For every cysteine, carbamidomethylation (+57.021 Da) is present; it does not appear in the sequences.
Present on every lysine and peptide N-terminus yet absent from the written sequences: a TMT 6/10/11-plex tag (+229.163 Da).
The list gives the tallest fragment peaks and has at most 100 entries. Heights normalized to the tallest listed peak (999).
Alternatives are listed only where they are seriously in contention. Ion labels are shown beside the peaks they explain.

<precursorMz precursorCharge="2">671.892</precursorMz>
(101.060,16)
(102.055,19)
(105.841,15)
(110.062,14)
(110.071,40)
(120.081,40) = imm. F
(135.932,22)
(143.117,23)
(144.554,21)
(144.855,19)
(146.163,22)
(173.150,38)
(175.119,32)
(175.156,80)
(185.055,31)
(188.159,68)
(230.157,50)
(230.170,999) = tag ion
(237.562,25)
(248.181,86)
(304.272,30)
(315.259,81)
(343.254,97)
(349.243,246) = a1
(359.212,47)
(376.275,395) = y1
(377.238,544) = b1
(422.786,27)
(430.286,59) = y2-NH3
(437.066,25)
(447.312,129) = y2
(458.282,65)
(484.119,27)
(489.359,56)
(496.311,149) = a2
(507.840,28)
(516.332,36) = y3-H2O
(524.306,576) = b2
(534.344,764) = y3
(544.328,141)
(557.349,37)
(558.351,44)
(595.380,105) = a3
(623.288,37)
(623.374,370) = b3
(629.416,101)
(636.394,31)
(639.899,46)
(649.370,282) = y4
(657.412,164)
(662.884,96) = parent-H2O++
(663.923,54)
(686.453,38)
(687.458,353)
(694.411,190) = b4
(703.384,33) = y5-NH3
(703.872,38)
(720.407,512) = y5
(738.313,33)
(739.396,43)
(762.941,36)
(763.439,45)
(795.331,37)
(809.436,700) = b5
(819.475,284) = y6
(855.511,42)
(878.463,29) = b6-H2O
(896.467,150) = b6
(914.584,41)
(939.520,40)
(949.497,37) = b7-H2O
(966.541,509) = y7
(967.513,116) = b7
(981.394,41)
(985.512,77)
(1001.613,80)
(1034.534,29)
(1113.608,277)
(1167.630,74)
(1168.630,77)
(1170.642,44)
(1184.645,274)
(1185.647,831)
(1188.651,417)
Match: FFVADSAK
Probability correct: 99%
PTMs: only the fixed ones; Molecular formula: C58[13C]8H101N11[15N]2O16; Monoisotopic mass: 1341.7698 Da; Share of listed intensity explained: 61%; Cleavages seen: 7 of 7; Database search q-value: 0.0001; From protein: Succinate--CoA ligase [ADP-forming] subunit beta, mitochondrial (SUCLG2, A0ABI7W6B3); Species: Felis catus
Probably co-isolated: ISNIPTIK (2+), giving y2 489.359, b3 544.328, b4 657.412, y4 687.458, b6 855.511, y6 914.584, y7 1001.613

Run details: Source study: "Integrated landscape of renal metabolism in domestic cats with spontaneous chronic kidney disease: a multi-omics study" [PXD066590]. The sample was taken from Felis catus. The sample: material: kidney medulla. Protease used: trypsin. The peptides were measured on Orbitrap Fusion Lumos.